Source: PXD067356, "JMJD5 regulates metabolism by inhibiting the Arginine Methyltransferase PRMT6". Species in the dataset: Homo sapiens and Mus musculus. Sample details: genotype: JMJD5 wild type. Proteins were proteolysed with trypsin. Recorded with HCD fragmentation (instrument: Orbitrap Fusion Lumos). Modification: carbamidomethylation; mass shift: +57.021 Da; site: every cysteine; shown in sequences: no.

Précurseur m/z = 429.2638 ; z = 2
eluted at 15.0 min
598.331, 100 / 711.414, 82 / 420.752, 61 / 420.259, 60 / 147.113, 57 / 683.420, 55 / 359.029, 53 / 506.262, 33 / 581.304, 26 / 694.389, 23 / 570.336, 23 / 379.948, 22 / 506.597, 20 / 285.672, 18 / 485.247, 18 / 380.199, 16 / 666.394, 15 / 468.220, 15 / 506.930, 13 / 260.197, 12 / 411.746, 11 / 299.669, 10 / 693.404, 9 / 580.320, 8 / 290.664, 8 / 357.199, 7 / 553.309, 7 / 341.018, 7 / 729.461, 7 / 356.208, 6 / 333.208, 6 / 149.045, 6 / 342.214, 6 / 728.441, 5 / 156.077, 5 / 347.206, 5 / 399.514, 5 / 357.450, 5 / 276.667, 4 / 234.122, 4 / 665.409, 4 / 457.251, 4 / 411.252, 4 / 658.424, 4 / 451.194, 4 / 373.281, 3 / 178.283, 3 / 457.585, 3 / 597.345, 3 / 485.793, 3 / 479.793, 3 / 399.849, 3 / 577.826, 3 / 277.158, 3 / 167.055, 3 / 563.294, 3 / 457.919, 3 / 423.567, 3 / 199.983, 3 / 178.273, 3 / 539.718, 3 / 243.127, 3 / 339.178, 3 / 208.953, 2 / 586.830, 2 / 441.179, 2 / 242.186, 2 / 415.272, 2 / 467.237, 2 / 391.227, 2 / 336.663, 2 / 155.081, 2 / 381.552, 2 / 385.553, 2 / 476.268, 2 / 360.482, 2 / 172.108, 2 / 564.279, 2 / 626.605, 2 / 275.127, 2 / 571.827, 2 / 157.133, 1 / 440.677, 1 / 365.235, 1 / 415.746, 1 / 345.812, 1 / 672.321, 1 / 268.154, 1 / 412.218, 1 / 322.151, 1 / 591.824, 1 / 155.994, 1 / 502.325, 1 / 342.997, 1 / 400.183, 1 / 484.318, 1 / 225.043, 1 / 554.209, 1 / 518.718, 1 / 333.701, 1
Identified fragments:
mz,ion
147.11,y1 +K
260.20,y2 +I
373.28,y3 +L
502.33,y4 +E
658.42,y5 +R
729.46,y6 +A
365.24,y6++
356.21,b3 +QAR
485.25,b4 +E
243.13,b4++
598.33,b5 +L
299.67,b5++
711.41,b6 +I
242.19,y2-H2O
484.32,y4-H2O
339.18,b3-NH3
467.24,b4-H2O
468.22,b4-NH3
234.12,b4-H2O++
580.32,b5-H2O
581.30,b5-NH3
290.66,b5-H2O++
693.40,b6-H2O
694.39,b6-NH3
347.21,b6-H2O++
172.11,a2
457.25,a4
570.34,a5
683.42,a6
420.26,precursor-H2O++
420.75,precursor-NH3++
Best hit: QARELIK (prob. 99%)
Calculated mass: 856.5131 Da | Precursor error: -0.0 ppm | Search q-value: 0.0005 | Measured neutral mass: 856.513 Da